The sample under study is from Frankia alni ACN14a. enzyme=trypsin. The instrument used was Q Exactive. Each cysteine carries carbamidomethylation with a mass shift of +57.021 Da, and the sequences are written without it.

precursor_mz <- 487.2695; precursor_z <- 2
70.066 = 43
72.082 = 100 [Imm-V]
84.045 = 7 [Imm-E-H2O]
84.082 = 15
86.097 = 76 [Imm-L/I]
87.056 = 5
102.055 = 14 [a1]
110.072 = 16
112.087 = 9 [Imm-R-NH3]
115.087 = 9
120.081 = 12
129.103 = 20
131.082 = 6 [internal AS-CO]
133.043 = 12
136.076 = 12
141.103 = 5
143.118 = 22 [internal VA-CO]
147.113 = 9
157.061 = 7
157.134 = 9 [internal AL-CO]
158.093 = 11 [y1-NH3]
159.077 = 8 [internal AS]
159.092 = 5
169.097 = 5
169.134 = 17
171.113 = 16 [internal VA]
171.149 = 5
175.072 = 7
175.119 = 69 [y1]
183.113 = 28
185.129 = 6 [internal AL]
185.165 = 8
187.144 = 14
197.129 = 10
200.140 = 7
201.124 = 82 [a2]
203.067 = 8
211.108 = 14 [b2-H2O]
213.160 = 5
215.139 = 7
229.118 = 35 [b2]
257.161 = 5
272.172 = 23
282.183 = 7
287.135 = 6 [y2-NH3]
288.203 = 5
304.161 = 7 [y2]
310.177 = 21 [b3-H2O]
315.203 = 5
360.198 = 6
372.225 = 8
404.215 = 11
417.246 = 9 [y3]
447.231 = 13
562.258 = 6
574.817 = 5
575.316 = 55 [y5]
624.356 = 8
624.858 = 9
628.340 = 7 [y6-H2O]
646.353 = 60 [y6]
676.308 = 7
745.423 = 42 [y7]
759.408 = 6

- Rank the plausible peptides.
  EVVASALER - 99%

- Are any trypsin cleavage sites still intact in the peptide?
  There are none.

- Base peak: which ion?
  The annotation at m/z 72.082 is Imm-V, which stands for the immonium ion of valine.

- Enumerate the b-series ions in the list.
  b2.